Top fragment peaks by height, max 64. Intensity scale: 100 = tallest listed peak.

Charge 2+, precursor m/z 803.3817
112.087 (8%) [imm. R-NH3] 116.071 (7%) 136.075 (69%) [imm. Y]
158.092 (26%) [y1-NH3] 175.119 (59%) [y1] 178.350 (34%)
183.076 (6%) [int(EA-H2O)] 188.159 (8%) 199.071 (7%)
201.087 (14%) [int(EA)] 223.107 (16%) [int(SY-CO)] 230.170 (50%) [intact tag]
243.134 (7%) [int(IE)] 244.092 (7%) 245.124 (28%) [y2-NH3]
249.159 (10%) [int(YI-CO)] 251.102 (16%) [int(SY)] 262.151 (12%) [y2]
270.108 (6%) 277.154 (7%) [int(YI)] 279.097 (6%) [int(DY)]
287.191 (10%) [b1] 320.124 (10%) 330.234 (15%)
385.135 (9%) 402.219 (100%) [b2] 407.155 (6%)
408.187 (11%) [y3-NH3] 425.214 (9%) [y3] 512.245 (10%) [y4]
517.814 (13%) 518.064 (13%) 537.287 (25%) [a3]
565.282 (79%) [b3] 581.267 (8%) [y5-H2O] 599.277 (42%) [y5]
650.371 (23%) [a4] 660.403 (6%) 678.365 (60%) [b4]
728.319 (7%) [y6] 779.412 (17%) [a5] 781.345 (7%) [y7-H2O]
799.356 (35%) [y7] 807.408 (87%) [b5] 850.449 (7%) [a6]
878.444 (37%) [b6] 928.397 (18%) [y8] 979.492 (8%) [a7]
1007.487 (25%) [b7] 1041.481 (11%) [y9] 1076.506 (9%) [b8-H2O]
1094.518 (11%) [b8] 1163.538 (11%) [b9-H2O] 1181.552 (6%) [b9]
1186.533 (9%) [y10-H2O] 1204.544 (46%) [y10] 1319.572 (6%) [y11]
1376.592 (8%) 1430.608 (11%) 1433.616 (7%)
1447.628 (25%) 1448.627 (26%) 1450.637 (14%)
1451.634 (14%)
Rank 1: [TMT6plex]-GDYIEAESSYSR
Probability: 99%
Other possibilities: n/a
Modified residues: a TMT 6/10/11-plex tag on the N-terminus
Formula: C66[13C]4H105N16[15N]O26
Mass error: -2.0 ppm
Organism: Homo sapiens
Observed mass: 1604.749 Da

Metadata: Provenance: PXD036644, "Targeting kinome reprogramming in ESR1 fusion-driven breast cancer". Species listed for the study: Homo sapiens and Mus musculus. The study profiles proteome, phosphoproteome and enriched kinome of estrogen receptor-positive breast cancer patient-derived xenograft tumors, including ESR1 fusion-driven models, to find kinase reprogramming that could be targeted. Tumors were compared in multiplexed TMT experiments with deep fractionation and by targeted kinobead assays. For digestion, trypsin was used. MS instrument: LTQ Orbitrap | fragmentation: HCD.